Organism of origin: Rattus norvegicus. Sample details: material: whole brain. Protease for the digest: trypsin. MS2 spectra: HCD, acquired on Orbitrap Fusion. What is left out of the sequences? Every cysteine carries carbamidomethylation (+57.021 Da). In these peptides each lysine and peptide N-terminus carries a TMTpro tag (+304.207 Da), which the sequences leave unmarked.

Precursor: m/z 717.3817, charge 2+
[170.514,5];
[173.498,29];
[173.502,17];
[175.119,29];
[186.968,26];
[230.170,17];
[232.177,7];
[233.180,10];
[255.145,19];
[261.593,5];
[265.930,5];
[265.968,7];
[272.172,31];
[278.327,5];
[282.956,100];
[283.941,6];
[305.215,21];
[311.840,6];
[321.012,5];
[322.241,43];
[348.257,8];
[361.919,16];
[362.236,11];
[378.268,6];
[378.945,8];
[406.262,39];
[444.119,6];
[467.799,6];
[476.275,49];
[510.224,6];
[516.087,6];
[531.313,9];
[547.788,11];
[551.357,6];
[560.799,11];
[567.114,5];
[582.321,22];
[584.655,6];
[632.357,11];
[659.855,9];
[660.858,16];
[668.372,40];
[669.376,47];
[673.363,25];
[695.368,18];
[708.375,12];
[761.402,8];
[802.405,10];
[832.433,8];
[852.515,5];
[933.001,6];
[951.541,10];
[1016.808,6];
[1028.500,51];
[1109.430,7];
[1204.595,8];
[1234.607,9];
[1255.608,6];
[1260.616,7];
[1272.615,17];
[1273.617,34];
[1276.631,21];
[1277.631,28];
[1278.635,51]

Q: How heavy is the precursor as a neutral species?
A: Take the m/z, subtract 1.00728, multiply what remains by 2, and you get 1432.749 Da.

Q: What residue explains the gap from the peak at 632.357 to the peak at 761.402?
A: For a gap of 129.045, the match is glutamate (E), with residue mass 129.043.

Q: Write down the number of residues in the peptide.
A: 10 residues.

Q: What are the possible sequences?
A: TPEEATQTPR (99%)

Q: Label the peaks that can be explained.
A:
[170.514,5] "unassigned";
[173.498,29] "unassigned";
[173.502,17] "unassigned";
[175.119,29] "y1";
[186.968,26] "unassigned";
[230.170,17] "unassigned";
[232.177,7] "unassigned";
[233.180,10] "unassigned";
[255.145,19] "y2-NH3";
[261.593,5] "unassigned";
[265.930,5] "unassigned";
[265.968,7] "unassigned";
[272.172,31] "y2";
[278.327,5] "unassigned";
[282.956,100] "unassigned";
[283.941,6] "unassigned";
[305.215,21] "whole tag";
[311.840,6] "unassigned";
[321.012,5] "unassigned";
[322.241,43] "unassigned";
[348.257,8] "unassigned";
[361.919,16] "unassigned";
[362.236,11] "unassigned";
[378.268,6] "a1";
[378.945,8] "unassigned";
[406.262,39] "b1";
[444.119,6] "unassigned";
[467.799,6] "unassigned";
[476.275,49] "unassigned";
[510.224,6] "unassigned";
[516.087,6] "unassigned";
[531.313,9] "unassigned";
[547.788,11] "unassigned";
[551.357,6] "unassigned";
[560.799,11] "unassigned";
[567.114,5] "unassigned";
[582.321,22] "unassigned";
[584.655,6] "unassigned";
[632.357,11] "b3";
[659.855,9] "unassigned";
[660.858,16] "unassigned";
[668.372,40] "unassigned";
[669.376,47] "unassigned";
[673.363,25] "y6";
[695.368,18] "unassigned";
[708.375,12] "precursor-H2O++";
[761.402,8] "b4";
[802.405,10] "y7";
[832.433,8] "b5";
[852.515,5] "unassigned";
[933.001,6] "unassigned";
[951.541,10] "unassigned";
[1016.808,6] "unassigned";
[1028.500,51] "y9";
[1109.430,7] "unassigned";
[1204.595,8] "unassigned";
[1234.607,9] "unassigned";
[1255.608,6] "unassigned";
[1260.616,7] "unassigned";
[1272.615,17] "unassigned";
[1273.617,34] "unassigned";
[1276.631,21] "unassigned";
[1277.631,28] "unassigned";
[1278.635,51] "unassigned"

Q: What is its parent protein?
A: Erythrocyte membrane protein band 4.1-like 2 (Epb41l2, A0ABK0LQ45), residues 676 to 685.

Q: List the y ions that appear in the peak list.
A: y1, y2, y6, y7 and y9.

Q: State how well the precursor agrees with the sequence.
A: Error +0.4 ppm vs. calculated m/z 717.3814.

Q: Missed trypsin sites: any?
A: The peptide contains none.